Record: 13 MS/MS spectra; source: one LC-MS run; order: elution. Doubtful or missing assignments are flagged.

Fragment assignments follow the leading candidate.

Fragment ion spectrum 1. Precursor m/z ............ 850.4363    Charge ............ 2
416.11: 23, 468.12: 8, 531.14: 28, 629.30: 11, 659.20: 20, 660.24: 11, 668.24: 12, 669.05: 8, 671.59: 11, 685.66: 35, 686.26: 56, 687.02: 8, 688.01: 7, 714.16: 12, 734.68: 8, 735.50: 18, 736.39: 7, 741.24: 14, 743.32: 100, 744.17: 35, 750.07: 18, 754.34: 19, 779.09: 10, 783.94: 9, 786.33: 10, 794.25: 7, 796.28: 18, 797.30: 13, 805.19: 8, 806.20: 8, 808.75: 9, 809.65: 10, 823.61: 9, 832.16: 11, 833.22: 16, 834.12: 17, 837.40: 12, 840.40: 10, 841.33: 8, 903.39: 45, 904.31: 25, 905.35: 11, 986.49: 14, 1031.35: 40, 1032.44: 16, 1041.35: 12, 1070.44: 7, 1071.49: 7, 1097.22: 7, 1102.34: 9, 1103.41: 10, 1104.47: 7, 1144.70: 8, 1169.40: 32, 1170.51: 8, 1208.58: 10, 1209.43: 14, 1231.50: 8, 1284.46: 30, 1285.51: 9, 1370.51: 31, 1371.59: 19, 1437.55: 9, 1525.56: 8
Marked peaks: 659.20 [y(6)], 806.20 [y(7)], 903.39 [y(8)], 1031.35 [y(9)], 1370.51 [y(12)], 686.26 [y(12)++], 1041.35 [b(9)], 1525.56 [b(14)], 416.11 [y(4)-H2O], 660.24 [y(6) iso1], 904.31 [y(8) iso1], 1032.44 [y(9) iso1], 1371.59 [y(12) iso1]
Peptide matches:
1. SLQ[Deamidated]PEIQPFPQTASR [0.50]
2. SLQPEIQ[Deamidated]PFPQTASR [0.40]
These differ only in where the modification sits.
Observed mass: 1698.858 Da

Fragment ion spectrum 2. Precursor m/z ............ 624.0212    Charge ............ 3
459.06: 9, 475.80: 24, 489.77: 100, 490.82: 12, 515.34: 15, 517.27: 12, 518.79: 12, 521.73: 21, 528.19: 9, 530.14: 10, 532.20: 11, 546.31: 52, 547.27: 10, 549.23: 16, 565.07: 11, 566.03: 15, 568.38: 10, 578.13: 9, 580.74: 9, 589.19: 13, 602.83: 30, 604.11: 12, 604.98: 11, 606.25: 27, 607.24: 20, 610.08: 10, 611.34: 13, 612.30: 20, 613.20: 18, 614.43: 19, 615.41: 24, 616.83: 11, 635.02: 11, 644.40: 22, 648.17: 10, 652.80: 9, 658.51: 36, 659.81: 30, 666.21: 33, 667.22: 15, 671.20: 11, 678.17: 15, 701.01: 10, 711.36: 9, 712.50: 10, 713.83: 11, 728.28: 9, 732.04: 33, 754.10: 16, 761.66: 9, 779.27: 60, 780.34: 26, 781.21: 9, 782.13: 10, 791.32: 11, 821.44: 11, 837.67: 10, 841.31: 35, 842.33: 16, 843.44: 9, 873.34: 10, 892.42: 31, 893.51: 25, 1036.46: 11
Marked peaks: 565.07 [y(4)], 666.21 [y(5)], 779.27 [y(6)], 892.42 [y(7)], 515.34 [y(8)++], 728.28 [b(6)], 841.31 [b(7)], 489.77 [b(8)++], 546.31 [b(9)++], 602.83 [b(10)++], 791.32 [b(13)++], 667.22 [y(5) iso1], 780.34 [y(6) iso1], 842.33 [b(7) iso1]
Peptide matches:
1. RQLLNCLHIITLYNR [0.99]
Error: +0.6 ppm; Observed mass: 1869.042 Da; Order not fixed by the main ion series: R1-C6, L12-Y13, N14-R15

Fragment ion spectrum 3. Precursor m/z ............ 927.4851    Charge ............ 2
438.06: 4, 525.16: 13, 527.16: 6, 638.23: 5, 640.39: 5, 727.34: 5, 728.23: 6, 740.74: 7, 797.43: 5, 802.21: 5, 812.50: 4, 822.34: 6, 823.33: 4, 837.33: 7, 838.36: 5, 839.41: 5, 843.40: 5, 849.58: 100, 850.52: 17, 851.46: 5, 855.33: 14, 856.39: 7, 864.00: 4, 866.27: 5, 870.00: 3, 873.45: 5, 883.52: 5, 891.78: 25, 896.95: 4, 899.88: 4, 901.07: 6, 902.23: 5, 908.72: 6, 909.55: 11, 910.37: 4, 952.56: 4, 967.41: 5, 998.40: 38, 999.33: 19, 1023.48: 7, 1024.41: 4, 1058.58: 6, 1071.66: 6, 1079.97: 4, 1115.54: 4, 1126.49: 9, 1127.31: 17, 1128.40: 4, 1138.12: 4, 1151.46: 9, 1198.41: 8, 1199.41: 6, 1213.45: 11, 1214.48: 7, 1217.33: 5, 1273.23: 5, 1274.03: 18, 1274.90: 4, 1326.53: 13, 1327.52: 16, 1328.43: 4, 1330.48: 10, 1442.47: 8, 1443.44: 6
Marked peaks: 802.21 [y(6)], 998.40 [y(8)], 1127.31 [y(9)], 1327.52 [y(11)], 891.78 [y(15)++], 527.16 [b(5)], 640.39 [b(6)], 727.34 [b(7)], 856.39 [b(8)], 999.33 [y(8) iso1], 1128.40 [y(9) iso1], 1328.43 [y(11) iso1]
Peptide matches:
1. ALQTILSQ[Deamidated]PVTYEAYR [0.85]
Error: -0.8 ppm; Observed mass: 1852.956 Da; Order not fixed by the main ion series: L2-I5, P9-V10, T11-R16

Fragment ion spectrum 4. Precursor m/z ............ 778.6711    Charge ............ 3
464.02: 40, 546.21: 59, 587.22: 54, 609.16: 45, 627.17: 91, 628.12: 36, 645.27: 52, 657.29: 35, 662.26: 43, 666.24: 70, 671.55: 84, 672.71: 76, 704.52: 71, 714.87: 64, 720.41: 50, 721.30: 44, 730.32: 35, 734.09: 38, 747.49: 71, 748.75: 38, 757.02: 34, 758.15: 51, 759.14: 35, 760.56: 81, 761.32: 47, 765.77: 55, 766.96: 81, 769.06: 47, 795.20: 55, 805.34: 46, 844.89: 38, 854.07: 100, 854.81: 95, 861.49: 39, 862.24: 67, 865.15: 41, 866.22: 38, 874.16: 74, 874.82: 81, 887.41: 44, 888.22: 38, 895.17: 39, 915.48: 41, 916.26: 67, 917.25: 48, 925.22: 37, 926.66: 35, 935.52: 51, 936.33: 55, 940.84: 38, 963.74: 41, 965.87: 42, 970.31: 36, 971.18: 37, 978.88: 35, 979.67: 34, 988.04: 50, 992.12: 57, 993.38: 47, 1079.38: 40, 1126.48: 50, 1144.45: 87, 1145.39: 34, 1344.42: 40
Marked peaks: 464.02 [y(3)], 627.17 [y(4)], 671.55 [y(10)++], 874.16 [y(13)++], 587.22 [b(6)], 993.38 [b(9)], 628.12 [y(4) iso1]
Peptide matches:
1. TSLADVC[Carbamidomethyl]FVEEQN[Deamidated]NVYC[Carbamidomethyl]ER [0.10]
2. TSLADVC[Carbamidomethyl]FVEEQ[Deamidated]NNVYC[Carbamidomethyl]ER [0.10]
3. TSLADVC[Carbamidomethyl]FVEEQNN[Deamidated]VYC[Carbamidomethyl]ER [0.10]
These differ only in where the modification sits.
Observed mass: 2332.991 Da

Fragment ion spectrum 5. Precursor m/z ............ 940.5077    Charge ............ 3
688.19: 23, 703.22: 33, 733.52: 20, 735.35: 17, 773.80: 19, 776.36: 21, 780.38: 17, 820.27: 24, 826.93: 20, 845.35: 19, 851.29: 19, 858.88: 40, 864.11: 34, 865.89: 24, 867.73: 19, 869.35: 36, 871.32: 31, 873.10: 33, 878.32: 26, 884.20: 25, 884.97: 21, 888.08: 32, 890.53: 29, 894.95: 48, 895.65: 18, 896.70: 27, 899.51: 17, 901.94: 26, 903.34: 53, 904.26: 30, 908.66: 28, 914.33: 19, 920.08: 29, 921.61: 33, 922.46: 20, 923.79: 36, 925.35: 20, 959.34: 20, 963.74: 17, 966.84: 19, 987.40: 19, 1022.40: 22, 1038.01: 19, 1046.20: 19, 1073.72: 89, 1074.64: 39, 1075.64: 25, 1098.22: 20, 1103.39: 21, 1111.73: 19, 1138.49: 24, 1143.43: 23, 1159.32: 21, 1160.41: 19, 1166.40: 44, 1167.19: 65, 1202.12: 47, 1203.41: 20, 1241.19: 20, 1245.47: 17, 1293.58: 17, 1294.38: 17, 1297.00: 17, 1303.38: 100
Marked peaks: 1038.01 [y(20)++], 1073.72 [y(21)++], 1166.40 [y(23)++], 1202.12 [y(24)++], 1303.38 [y(26)++], 869.35 [y(26)+++], 1111.73 [b(22)++]
Peptide matches:
1. LTN[Deamidated]SAGEATETLNVIVLDKPGPPTGPVK [0.45]
2. LTNSAGEATETLNVIVLDKPGPPTGPVK picked at isotope +1 [0.20]
3. LTNSAGEATETLN[Deamidated]VIVLDKPGPPTGPVK [0.10]
Observed mass: 2818.501 Da

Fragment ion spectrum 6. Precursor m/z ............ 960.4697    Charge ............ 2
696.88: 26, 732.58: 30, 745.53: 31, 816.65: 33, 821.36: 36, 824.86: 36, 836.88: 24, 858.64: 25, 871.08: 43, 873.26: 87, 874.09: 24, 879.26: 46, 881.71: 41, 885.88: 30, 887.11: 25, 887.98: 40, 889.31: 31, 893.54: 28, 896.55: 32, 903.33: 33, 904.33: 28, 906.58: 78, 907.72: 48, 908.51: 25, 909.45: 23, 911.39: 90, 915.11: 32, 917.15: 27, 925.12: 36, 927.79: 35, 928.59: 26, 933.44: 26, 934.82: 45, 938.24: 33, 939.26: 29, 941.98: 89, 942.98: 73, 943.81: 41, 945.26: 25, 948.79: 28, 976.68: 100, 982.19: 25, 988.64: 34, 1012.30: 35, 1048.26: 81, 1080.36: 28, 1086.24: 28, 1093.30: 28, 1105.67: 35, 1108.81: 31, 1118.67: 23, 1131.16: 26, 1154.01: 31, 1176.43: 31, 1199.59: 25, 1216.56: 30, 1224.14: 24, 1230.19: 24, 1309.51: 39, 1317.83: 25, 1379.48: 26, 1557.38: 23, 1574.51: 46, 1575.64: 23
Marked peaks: -
Peptide matches: none found
Observed mass: 1918.925 Da

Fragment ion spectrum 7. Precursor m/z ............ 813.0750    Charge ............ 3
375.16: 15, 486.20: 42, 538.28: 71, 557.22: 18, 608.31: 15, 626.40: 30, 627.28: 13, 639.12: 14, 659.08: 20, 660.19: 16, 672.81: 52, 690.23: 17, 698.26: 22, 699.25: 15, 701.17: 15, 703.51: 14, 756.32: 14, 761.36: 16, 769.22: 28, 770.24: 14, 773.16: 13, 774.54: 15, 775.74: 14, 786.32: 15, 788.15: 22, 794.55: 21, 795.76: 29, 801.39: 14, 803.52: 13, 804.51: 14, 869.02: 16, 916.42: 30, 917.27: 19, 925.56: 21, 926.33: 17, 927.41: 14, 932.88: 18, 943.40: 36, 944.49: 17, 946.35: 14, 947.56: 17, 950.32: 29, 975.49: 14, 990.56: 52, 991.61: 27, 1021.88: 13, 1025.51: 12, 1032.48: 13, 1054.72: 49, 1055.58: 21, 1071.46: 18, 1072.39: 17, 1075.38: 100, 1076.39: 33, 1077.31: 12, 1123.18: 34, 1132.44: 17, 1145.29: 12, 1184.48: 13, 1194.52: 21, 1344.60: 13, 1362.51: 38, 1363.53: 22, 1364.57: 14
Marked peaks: 375.16 [y(3)], 660.19 [y(6)], 1075.38 [y(11)], 538.28 [y(11)++], 761.36 [y(15)++], 698.26 [b(8)], 769.22 [b(9)], 916.42 [b(10)], 1132.44 [b(12)], 1362.51 [b(14)], 786.32 [y(8)-H2O], 608.31 [b(13)-H2O++], 672.81 [b(14)-H2O++], 1123.18 [b(24)-H2O++], 770.24 [b(9) iso1], 917.27 [b(10) iso1], 1076.39 [y(11) iso1], 1363.53 [b(14) iso1]
Peptide matches:
1. VASGQALAAFCLTEPSSGSDVASIR [0.90]
Error: +3.1 ppm; Observed mass: 2436.203 Da; Order not fixed by the main ion series: V1-A8, C11-L12, T13-E14, P15-S19, D20-A22, S23-R25

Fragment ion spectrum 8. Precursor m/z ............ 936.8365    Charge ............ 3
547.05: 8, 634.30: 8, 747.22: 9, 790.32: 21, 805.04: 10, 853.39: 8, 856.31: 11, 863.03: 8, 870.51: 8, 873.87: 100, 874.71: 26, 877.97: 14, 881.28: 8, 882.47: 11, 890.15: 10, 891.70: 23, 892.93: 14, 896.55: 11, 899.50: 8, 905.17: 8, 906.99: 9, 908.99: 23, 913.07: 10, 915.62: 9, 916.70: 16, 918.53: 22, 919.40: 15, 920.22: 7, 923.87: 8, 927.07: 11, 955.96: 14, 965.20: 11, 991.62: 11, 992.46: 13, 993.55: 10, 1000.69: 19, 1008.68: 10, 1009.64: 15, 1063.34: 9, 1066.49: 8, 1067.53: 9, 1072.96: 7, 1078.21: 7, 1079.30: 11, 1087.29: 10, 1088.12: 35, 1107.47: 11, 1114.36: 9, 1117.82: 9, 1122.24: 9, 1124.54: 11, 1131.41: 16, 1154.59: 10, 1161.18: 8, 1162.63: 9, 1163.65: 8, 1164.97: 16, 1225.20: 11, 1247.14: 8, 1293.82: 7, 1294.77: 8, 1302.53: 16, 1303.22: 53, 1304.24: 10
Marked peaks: 634.30 [y(6)], 790.32 [y(8)], 992.46 [y(10)], 1063.34 [y(11)], 1162.63 [y(12)], 915.62 [y(20)++], 1225.20 [y(26)++], 873.87 [b(18)++], 908.99 [b(19)++], 1088.12 [b(23)++], 1303.22 [b(27)++], 993.55 [y(10) iso1], 1163.65 [y(12) iso1]
Peptide matches:
1. N[Deamidated]MLFSGTNIAAGKAVGIVATTGVSTEIGK [0.60]
2. NMLFSGTNIAAGKAVGIVATTGVSTEIGK picked at isotope +1 [0.15]
3. NMLFSGTN[Deamidated]IAAGKAVGIVATTGVSTEIGK [0.05]
Observed mass: 2807.488 Da

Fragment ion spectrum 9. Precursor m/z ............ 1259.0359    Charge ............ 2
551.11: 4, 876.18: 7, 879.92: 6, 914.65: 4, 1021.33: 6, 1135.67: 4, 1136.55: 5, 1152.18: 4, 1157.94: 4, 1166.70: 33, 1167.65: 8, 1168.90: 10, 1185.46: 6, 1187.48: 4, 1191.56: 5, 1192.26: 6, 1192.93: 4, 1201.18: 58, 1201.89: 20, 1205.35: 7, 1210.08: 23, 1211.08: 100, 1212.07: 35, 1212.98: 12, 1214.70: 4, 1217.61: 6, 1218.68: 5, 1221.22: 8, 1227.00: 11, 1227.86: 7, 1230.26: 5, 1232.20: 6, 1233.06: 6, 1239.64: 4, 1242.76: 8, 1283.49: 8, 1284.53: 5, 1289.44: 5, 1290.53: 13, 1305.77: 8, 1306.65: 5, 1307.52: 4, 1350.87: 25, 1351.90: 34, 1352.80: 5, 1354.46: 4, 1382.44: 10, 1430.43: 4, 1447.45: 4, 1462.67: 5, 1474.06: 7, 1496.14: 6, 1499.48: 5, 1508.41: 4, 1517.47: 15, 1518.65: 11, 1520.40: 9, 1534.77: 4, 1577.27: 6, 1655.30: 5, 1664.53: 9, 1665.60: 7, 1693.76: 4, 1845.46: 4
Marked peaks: 551.11 [y(4)], 1021.33 [y(8)], 1283.49 [y(10)], 1430.43 [y(11)], 1517.47 [y(12)], 1664.53 [y(13)], 876.18 [y(7)-NH3], 1499.48 [y(12)-H2O], 1210.08 [parent-H3PO4++], 1284.53 [y(10) iso1], 1518.65 [y(12) iso1], 1665.60 [y(13) iso1]
Peptide matches:
1. AGAEGSS[Phospho]NVFSM[Oxidation]FDQTQIQEFK [0.40]
2. AGAEGS[Phospho]SNVFSM[Oxidation]FDQTQIQEFK [0.35]
These differ only in where the modification sits.
Observed mass: 2516.057 Da

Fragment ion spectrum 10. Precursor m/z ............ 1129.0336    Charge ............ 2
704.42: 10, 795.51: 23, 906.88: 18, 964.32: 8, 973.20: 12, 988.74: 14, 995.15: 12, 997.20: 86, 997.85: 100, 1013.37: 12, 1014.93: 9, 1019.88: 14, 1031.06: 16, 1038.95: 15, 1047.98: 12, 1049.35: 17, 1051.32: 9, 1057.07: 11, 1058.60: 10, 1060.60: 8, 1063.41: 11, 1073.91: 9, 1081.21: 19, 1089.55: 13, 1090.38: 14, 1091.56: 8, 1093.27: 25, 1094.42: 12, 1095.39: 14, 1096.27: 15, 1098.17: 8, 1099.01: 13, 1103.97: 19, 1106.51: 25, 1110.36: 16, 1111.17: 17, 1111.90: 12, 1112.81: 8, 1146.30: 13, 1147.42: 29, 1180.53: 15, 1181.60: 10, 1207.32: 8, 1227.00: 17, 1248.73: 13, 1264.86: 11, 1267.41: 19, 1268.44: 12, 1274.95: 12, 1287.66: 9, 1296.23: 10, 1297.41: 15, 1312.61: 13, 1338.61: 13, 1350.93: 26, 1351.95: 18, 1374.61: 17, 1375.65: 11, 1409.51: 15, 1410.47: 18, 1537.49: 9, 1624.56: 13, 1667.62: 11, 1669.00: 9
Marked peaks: 1374.61 [y(13)], 997.85 [y(21)-H2O++], 1375.65 [y(13) iso1]
Peptide matches:
1. DKVPSAGGGIGDGGQEPTTGNWR picked at isotope +1 [0.20]
2. DKVPSAGGGIGDGGQ[Deamidated]EPTTGNWR [0.05]
Either deamidation, or the instrument picked a heavier isotope.
Observed mass: 2256.053 Da (M+1 peak)

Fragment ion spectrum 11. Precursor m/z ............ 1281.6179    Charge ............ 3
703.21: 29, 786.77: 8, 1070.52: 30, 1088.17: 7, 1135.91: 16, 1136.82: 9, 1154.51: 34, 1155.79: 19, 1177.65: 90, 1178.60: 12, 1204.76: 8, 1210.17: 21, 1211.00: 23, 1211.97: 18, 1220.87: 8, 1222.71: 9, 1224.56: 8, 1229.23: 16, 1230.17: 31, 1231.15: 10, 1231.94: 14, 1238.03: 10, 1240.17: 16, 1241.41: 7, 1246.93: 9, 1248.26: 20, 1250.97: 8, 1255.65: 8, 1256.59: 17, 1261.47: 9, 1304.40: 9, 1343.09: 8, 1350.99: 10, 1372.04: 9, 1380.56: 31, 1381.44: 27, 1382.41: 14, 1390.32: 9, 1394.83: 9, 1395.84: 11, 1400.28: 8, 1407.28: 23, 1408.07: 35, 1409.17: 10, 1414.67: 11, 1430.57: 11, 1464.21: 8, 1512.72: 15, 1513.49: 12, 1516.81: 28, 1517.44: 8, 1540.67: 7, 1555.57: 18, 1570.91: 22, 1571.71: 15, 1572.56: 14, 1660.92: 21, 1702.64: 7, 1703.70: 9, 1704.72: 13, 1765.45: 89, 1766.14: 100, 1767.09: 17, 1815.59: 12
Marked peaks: 703.21 [y(7)], 1070.52 [y(20)++], 1765.45 [y(33)++], 1177.65 [y(33)+++], 1222.71 [b(12)], 1702.64 [b(16)], 1512.72 [b(28)++], 1704.72 [b(32)++], 1135.91 [y(21)++ or b(21)++], 1703.70 [b(16) iso1]
Peptide matches:
1. NVVPIC[Carbamidomethyl]QPSAGVHIVMPGYYSPENMGLLDPATSDGR picked at isotope +1 [0.55]
Observed mass: 3841.832 Da (M+1 peak)

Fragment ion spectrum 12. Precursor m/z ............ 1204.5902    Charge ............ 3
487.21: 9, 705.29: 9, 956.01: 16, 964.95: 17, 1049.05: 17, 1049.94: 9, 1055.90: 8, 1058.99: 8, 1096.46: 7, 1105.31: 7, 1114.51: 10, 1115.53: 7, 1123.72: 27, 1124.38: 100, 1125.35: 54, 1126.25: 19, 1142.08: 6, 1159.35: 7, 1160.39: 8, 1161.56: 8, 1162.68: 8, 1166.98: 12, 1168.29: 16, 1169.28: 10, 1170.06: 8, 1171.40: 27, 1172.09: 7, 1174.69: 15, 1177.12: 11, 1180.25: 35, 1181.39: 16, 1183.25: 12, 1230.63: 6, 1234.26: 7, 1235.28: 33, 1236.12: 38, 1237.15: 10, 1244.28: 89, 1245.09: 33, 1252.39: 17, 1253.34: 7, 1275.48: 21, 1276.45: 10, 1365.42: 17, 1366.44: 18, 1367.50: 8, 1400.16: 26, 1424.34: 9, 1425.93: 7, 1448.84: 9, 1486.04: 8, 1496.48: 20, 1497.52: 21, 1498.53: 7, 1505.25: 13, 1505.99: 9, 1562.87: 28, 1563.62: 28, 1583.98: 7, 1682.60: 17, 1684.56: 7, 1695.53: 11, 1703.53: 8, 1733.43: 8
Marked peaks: 487.21 [y(4)], 1124.38 [y(9)], 1252.39 [y(10)], 1365.42 [y(11)], 1496.48 [y(12)], 1682.60 [y(14)], 1168.29 [y(21)++], 1096.46 [y(30)+++], 1160.39 [b(10)], 1275.48 [b(11)], 964.95 [b(18)++], 1123.72 [b(21)++], 1180.25 [b(22)++], 1244.28 [b(23)++], 1366.44 [b(25)++], 1505.25 [b(27)++], 1562.87 [b(28)++], 1159.35 [y(21)-H2O++], 956.01 [b(18)-H2O++], 1049.05 [b(20)-H2O++], 1114.51 [b(21)-H2O++], 1235.28 [b(23)-H2O++ or y(10)-NH3], 1125.35 [y(9) iso1], 1253.34 [y(10) iso1], 1276.45 [b(11) iso1], 1497.52 [y(12) iso1]
Peptide matches:
1. YC[Carbamidomethyl]VRPNSGIIDPGSIVTVSVMLQPFDYDPNEK picked at isotope +1 [0.90]
Observed mass: 3610.749 Da (M+1 peak); Order not fixed by the main ion series: Y1-C2, V3-I10, P12-V18, S19-V20, P24-F25, D26-Y27, P29-K32

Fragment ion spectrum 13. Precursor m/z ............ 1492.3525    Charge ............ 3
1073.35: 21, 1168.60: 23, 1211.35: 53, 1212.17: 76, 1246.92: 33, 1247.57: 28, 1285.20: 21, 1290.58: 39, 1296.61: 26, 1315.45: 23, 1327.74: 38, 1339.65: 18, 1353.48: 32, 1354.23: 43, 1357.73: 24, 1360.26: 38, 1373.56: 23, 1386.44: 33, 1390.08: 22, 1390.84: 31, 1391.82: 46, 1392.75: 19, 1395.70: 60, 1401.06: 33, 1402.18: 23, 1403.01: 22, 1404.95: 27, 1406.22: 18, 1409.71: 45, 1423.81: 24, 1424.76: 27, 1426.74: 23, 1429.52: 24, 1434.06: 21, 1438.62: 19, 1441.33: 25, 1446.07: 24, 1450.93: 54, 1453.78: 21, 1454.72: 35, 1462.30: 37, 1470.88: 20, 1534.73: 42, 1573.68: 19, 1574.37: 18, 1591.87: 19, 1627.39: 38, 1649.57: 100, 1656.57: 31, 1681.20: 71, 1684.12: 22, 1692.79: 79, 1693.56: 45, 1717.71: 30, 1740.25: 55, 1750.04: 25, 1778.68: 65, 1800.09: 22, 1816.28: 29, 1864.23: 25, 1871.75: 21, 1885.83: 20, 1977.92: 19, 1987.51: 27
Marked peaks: 1211.35 [y(21)++], 1246.92 [y(22)++], 1296.61 [y(23)++], 1353.48 [y(24)++], 1591.87 [y(28)++], 1649.57 [y(29)++], 1692.79 [y(30)++], 1800.09 [y(32)++], 1864.23 [y(33)++], 1885.83 [b(34)-H2O++]
Peptide matches:
1. TSVSEMLETLSDDDFVNVASFNSNAQDVSC[Carbamidomethyl]FQHLVQAN[Deamidated]VR [0.25]
2. TSVSEMLETLSDDDFVNVASFNSNAQDVSC[Carbamidomethyl]FQHLVQ[Deamidated]ANVR [0.20]
3. TSVSEMLETLSDDDFVNVASFNSNAQDVSC[Carbamidomethyl]FQ[Deamidated]HLVQANVR [0.15]
4. TSVSEMLETLSDDDFVNVASFNSN[Deamidated]AQDVSC[Carbamidomethyl]FQHLVQANVR [0.10]
These differ only in where the modification sits.
Observed mass: 4474.036 Da

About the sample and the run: Proteins were proteolysed with trypsin. Method used for fragmentation: CID. Fragment m/z values are accurate only to about 0.5.